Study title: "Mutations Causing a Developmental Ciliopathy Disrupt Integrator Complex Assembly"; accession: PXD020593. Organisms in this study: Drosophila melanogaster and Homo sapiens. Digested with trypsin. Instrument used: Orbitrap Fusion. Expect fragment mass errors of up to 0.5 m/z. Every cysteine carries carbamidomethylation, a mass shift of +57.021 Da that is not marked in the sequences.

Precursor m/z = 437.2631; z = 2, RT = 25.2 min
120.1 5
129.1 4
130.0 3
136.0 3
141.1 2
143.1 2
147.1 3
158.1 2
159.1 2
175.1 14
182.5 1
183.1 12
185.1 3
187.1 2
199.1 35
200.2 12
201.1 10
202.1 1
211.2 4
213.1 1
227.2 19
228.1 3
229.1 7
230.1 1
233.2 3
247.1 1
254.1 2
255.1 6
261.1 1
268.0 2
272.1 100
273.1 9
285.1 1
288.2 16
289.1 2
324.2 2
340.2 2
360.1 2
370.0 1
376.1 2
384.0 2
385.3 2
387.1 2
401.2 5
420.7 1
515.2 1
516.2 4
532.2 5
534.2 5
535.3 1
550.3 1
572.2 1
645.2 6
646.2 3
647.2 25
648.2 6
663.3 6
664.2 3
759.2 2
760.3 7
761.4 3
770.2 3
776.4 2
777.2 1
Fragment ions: 120.1 = imm F; 175.1 = y1; 199.1 = a2; 227.2 = b2; 254.1 = y2-H2O; 255.1 = y2-NH3; 272.1 = y2; 340.2 = b3; 516.2 = y4-H2O; 534.2 = y4; 535.3 = y4 M+1; 647.2 = y5; 648.2 = y5 M+1; 760.3 = y6; 761.4 = y6 M+1
Peptide candidates:
#1 ILLFDPR - 0.99
PTMs: none
Chemical formula: C42H68N10O10
Theoretical neutral mass: 872.5120 Da
Explained intensity: 58%
Bond coverage: 5 of 6
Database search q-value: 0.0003
Protein: Over compensating males, isoform A (ocm, Q9W198)
Taxon: Drosophila melanogaster
Neutral mass: 872.512 Da
Residues the ladder does not order: F4-D5